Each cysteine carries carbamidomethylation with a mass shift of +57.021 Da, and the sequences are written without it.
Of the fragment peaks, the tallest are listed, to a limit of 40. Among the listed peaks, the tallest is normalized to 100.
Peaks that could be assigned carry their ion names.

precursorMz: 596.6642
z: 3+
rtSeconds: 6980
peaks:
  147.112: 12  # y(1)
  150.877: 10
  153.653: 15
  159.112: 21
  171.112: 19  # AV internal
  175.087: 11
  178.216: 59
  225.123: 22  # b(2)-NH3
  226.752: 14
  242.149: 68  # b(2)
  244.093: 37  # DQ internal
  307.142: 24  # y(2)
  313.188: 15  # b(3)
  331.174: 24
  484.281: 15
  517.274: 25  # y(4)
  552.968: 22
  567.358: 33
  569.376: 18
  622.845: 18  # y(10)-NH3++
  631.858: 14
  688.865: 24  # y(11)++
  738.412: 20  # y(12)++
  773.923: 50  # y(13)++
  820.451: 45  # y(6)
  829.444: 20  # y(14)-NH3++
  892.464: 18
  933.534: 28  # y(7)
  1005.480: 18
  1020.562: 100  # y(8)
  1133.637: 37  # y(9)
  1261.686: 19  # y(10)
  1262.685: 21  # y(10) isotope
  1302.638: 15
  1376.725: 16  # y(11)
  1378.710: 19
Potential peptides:
- LQAVDQLSLFRPLCK (confidence 99%)
Formula: C80H134N22O22S
Precursor error: -3.1 ppm
Share of listed intensity explained: 65%
From protein: 2-hydroxyacyl-CoA lyase 2 (ILVBL, A1L0T0)
Protein positions: 160-174
Neutral mass: 1786.971 Da
Order not fixed by the main ion series: L1-Q2, F10-R11, P12-L13

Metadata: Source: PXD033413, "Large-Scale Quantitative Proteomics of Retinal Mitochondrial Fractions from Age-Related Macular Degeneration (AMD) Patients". Derived from Homo sapiens. Sample conditions: material: retinal pigment epithelium, organelle-enriched fraction; clinical group: no AMD (Minnesota Grading System stage 1). The proteins had been digested by trypsin. Instrument = Orbitrap Fusion Lumos.